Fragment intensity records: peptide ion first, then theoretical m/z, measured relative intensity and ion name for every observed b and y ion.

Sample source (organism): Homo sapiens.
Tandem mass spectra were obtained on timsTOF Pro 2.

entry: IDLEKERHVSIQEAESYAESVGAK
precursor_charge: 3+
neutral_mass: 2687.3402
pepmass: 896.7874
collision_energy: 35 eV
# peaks
(660.867, 10000) b11++
(560.809, 9409) b9++
(824.936, 7334) b14++
(724.896, 7188) b12++
(661.352, 7036) y7
(461.272, 6816) y5
(889.458, 6294) b15++
(789.418, 5039) b13++
(1111.527, 4443) y11
(911.447, 4075) y9
(590.314, 3186) y6
(1040.490, 1704) y10

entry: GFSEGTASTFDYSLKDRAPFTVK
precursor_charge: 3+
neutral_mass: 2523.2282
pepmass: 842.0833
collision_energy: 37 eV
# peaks
(1160.576, 10000) y21++
(894.470, 5542) y15++
(1024.028, 4939) y18++
(650.278, 4578) b7
(292.129, 3694) b3
(1052.539, 3694) y19++
(579.241, 3374) b6
(1015.976, 3252) b19++
(937.986, 3174) y16++
(973.505, 3132) y17++
(421.172, 3093) b4
(478.193, 2771) b5
(1117.060, 2529) y20++
(1189.569, 2249) b22++
(843.946, 1566) y14++

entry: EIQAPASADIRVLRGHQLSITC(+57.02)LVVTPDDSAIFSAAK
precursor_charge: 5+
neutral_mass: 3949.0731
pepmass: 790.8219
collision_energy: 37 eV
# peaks
(561.277, 10000) y11++
(1024.495, 6450) y10
(697.352, 6357) b7
(857.971, 5654) b16++
(978.542, 4907) b18++
(1315.216, 4766) b24++
(611.801, 4673) y12++
(922.000, 4534) b17++
(1121.547, 4392) y11
(1321.663, 4392) y13
(442.230, 4346) b4
(707.409, 4207) y7
(883.416, 3926) b9
(1054.551, 3926) y20++
(909.468, 3831) y9
(371.193, 3645) b3
(1187.110, 3457) y22++
(789.442, 3364) b15++
(1251.669, 3364) b12
(1222.595, 3130) y12
(1350.213, 2944) y25++
(1152.601, 2898) b11
(523.287, 2852) y5
(1265.682, 2803) b23++
(243.134, 2617) b2
(768.389, 2571) b8
(636.372, 2430) y6
(794.441, 2242) y8

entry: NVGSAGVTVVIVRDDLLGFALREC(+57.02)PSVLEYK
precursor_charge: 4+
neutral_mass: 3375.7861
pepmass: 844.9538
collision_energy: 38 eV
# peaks
(358.172, 10000) b4
(214.119, 6558) b2
(686.347, 5645) b8
(948.008, 5552) y16++
(1396.754, 5415) y24++
(1320.202, 5273) b25++
(834.924, 4724) y14++
(585.299, 4587) b7
(995.487, 4358) y8
(486.231, 4175) b6
(310.176, 3623) y2
(429.209, 3350) b5
(1191.661, 3074) b23++
(835.456, 3027) y7
(1063.035, 2981) y18++
(640.819, 2891) y10++
(1127.139, 2751) b22++
(785.415, 2615) b9
(439.219, 2477) y3
(1363.718, 2477) b26++
(1346.231, 2385) y23++
(552.303, 2064) y4
(884.484, 1881) b10
(806.414, 1743) y13++
(271.140, 1697) b3
(1247.162, 1467) y21++

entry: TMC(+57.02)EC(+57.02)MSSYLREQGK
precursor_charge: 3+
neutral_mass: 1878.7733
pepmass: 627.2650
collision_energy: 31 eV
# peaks
(824.350, 10000) y13++
(534.278, 4170) y9++
(744.334, 3950) y12++
(893.484, 3667) y7
(393.126, 3354) b3
(599.798, 3167) y10++
(332.193, 2883) y3
(233.095, 2727) b2
(617.337, 2727) y5
(679.813, 2603) y11++
(730.421, 2539) y6
(889.870, 2101) y14++
(1067.548, 1849) y9
(522.169, 1348) b4
(980.516, 815) y8

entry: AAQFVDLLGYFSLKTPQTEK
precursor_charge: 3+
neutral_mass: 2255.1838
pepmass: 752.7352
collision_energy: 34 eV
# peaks
(699.867, 10000) y12++
(993.533, 8296) y17++
(919.999, 8237) y16++
(418.208, 4590) b4
(756.409, 4133) y13++
(589.824, 3708) y10++
(944.541, 3435) y8
(812.951, 3374) y14++
(1057.562, 3313) y18++
(505.262, 3284) y4
(602.314, 3130) y5
(271.140, 3069) b3
(870.464, 2979) y15++
(377.203, 2888) y3
(858.472, 2795) b8
(472.774, 2644) y8++
(517.277, 2522) b5
(831.457, 2462) y7
(745.388, 2371) b7
(1341.705, 2250) y11
(703.362, 1975) y6
(1178.642, 1854) y10
(1078.557, 1642) b10
(1031.573, 1581) y9
(632.304, 1520) b6
(1398.726, 1428) y12
(1511.810, 942) y13

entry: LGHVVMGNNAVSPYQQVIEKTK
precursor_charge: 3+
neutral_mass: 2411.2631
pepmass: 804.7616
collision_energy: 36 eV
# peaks
(1003.522, 10000) y18++
(993.493, 7559) b10
(506.309, 6987) b5
(1053.057, 6362) y19++
(308.172, 6172) b3
(497.250, 5645) b10++
(954.493, 5552) b18++
(660.862, 5312) y11++
(638.827, 5117) b13++
(897.951, 5073) b17++
(461.732, 5024) b9++
(590.301, 5024) b12++
(617.346, 4690) y10++
(848.417, 4546) b16++
(376.255, 4451) y3
(717.451, 4353) y6
(1320.716, 4353) y11
(1419.784, 4307) y12
(618.382, 4067) y5
(637.349, 3684) b6
(407.240, 3540) b4
(973.568, 3540) y8
(1092.562, 3494) b11
(845.509, 3445) y7
(922.456, 3301) b9
(546.785, 3110) b11++
(505.298, 2776) y4
(808.413, 2727) b8
(694.370, 2678) b7
(745.914, 2632) y13++
(248.160, 2583) y2
(953.988, 2345) y17++
(720.359, 2106) b14++
(888.468, 2057) y16++
(1179.594, 1627) b12
(1136.631, 1531) y9
(1233.684, 1292) y10

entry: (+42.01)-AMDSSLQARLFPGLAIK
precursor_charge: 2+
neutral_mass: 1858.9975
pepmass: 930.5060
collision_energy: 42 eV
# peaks
(598.392, 10000) y6
(534.186, 9136) b5
(360.122, 8032) b3
(331.234, 7793) y3
(501.340, 7793) y5
(745.461, 7163) y7
(1262.620, 6929) b11
(1014.646, 6377) y9
(260.197, 5825) y2
(1002.467, 5195) b9
(444.318, 2834) y4
(1085.683, 2834) y10
(1413.858, 1890) y13

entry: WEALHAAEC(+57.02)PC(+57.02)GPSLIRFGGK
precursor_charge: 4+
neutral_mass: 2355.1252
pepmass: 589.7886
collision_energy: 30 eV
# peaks
(644.845, 10000) y12++
(534.732, 3564) b9++
(974.578, 3538) y9
(596.319, 3342) y11++
(677.409, 3286) y6
(637.309, 2925) b5
(487.793, 2898) y9++
(928.948, 2869) y17++
(564.325, 2786) y5
(724.860, 2759) y13++
(824.900, 2759) y15++
(516.303, 2534) y10++
(783.827, 2507) b14++
(1191.630, 2173) y11
(454.717, 1895) b8++
(1068.457, 1810) b9
(316.129, 1727) b2
(790.493, 1727) y7
(1031.600, 1588) y10
(708.346, 1226) b6
(1288.683, 1058) y12
(860.419, 1003) y16++
(908.426, 975) b8
(500.250, 947) b4
(877.525, 641) y8
(1325.540, 641) b11
(663.274, 306) b11++

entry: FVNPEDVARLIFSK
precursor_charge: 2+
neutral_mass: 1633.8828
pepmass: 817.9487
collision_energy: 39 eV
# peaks
(1028.516, 10000) b9
(361.187, 6328) b3
(381.213, 5884) y3
(801.378, 5762) b7
(1048.615, 5000) y9
(1388.753, 4873) y12
(607.381, 4495) y5
(933.588, 4431) y8
(834.520, 4050) y7
(702.309, 3545) b6
(763.482, 2849) y6
(1401.753, 2849) b12
(1254.684, 2786) b11
(1274.710, 2786) y11
(1141.600, 2341) b10
(1488.785, 1329) b13

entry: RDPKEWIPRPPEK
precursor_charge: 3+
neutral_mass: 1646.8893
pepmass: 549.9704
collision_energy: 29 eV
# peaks
(463.248, 10000) b7++
(723.415, 6650) y6
(511.793, 3948) y8++
(626.326, 3369) b5
(638.352, 3081) b10++
(751.399, 2993) b12++
(272.135, 2949) b2
(576.314, 2617) y9++
(362.211, 2527) y6++
(373.208, 2417) y3
(925.489, 2417) b7
(589.825, 2395) b9++
(688.888, 2350) y11++
(497.283, 2306) b4
(812.405, 2018) b6
(406.706, 1974) b6++
(1151.621, 1951) y9
(836.499, 1907) y7
(686.878, 1841) b11++
(511.775, 1818) b8++
(470.261, 1530) y4
(746.401, 1508) y12++
(369.188, 1486) b3
(313.666, 1420) b5++
(626.362, 1375) y5
(1022.578, 887) y8
(1022.542, 820) b8
(418.753, 710) y7++